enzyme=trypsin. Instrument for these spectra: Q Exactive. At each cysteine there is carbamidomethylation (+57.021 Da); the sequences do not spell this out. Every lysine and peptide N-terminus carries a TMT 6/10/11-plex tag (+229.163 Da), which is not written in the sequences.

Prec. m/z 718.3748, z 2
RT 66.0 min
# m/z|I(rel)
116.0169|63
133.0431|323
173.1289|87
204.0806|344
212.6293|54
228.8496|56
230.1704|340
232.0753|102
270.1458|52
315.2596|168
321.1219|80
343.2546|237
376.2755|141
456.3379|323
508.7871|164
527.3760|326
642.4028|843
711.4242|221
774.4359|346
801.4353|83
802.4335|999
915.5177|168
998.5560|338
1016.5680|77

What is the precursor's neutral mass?
The neutral mass is 1434.735 Da, from (m/z − 1.00728) × 2.

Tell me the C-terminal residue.
Residue: alanine (A).

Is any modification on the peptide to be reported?
Nope.

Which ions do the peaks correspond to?
  133.0431 Imm-C(cam)
  204.0806 internal CA-28
  230.1704 intact tag
  232.0753 internal CA
  315.2596 a1
  321.1219 y3
  343.2546 b1
  456.3379 b2
  527.3760 b3
  642.4028 b4
  774.4359 a5
  802.4335 b5
  915.5177 b6
  998.5560 b7-18
  1016.5680 b7

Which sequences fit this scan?
LLADCITVCAA
Match probability: 0.99

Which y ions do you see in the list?
y3.